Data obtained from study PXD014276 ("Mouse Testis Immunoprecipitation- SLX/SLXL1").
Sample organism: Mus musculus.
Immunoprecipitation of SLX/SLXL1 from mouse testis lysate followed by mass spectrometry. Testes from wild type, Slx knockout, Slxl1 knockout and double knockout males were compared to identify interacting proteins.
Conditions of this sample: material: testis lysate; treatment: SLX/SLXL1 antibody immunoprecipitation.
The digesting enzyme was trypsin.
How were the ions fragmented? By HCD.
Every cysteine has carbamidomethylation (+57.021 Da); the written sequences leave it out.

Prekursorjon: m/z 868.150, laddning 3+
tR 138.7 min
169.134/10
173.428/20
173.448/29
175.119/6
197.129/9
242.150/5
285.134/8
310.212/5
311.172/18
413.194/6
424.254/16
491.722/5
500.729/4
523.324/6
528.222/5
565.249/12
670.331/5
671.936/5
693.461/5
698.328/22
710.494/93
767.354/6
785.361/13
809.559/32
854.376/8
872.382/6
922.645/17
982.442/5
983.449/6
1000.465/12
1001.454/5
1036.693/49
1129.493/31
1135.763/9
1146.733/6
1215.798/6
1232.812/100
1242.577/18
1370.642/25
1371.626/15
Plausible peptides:
* FHQDGLSSQELQPVNLVPLVLLR [0.99]
Mods: none | Theoretical neutral mass: 2601.4279 Da | Share of listed intensity explained: 85% | Cleavages seen: 16 of 22 | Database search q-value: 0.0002 | Protein: Tubulin polyglutamylase TTLL13 (Ttll13, A4Q9F6) | Residues: 636-658 | Protein's organism: Mus musculus | Measured neutral mass: 2601.428 Da
Peak assignments: 169.134 internal PV-CO | 175.119 y1+ | 197.129 internal PV | 242.150 internal LQ | 285.134 b2+ | 310.212 internal LVP | 311.172 internal PVN | 413.194 b3+ | 424.254 internal PVNL | 491.722 b9-H2O++ | 500.729 b9++ | 523.324 internal PVNLV | 528.222 b4+ | 565.249 b10++ | 670.331 a6+ | 693.461 y6-NH3+ | 698.328 b6+ | 710.494 y6+ | 767.354 b7-H2O+ | 785.361 b7+ | 809.559 y7+ | 854.376 b8-H2O+ | 872.382 b8+ | 922.645 y8+ | 982.442 b9-H2O+ | 1036.693 y9+ | 1129.493 b10+ | 1135.763 y10+ | 1215.798 y11-NH3+ | 1232.812 y11+ | 1242.577 b11+ | 1370.642 b12+